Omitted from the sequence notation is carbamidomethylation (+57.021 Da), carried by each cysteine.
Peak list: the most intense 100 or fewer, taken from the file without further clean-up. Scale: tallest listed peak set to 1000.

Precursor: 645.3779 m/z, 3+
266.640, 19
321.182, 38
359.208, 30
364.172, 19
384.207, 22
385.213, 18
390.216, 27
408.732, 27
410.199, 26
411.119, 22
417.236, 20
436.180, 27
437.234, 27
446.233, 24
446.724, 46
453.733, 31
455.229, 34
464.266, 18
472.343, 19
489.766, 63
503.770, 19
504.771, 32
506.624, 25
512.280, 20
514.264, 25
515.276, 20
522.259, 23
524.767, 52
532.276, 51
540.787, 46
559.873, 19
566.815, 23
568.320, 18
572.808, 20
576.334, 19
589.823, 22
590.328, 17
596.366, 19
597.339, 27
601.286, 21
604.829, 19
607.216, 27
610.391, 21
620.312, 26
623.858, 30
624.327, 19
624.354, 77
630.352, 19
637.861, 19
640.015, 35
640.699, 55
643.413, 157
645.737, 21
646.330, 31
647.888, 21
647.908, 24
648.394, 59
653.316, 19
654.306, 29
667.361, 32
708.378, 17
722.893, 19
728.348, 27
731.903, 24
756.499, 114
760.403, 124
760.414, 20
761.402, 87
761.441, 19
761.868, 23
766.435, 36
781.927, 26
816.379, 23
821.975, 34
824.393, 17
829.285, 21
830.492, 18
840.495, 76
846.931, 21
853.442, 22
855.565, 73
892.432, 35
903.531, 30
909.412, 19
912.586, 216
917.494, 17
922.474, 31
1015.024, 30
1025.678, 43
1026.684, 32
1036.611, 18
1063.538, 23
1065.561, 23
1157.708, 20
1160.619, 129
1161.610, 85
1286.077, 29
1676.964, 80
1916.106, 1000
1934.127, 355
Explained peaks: y4 = 472.343; y6 +GN = 643.413; y7 +I = 756.499; y8 +V = 855.565; y9 +G = 912.586; y10 +L = 1025.678; y17²⁺ = 903.531; b6²⁺ = 321.182; b8²⁺ +HM = 455.229; b11²⁺ +LGV = 589.823; b14²⁺ +IGN = 731.903; y16-H2O²⁺ = 830.492; b6-NH3 = 624.327; b7-H2O = 760.414; b8-NH3 = 892.432; b8-H2O²⁺ = 446.233; b8-NH3²⁺ = 446.724; b11-H2O = 1160.619; b12-NH3²⁺ = 637.861; b14-H2O²⁺ = 722.893; p = 1934.127; b11²⁺+i = 590.328; y10+i = 1026.684
Ranking: {"QKDGVLHMLGVIGNVLIK": "90%"}
Modifications: none | Formula: C87H152N24O23S | Theoretical neutral mass: 1933.1183 Da | Error: -3.3 ppm | Matched intensity: 31%

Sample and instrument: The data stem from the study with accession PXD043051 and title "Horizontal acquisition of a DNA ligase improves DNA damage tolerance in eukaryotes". Sample: Adineta vaga. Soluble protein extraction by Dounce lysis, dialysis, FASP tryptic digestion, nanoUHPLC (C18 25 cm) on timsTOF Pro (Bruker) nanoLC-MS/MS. Sample details: material: whole animal soluble protein extract. The protease here was trypsin. Instrument used: timsTOF Pro.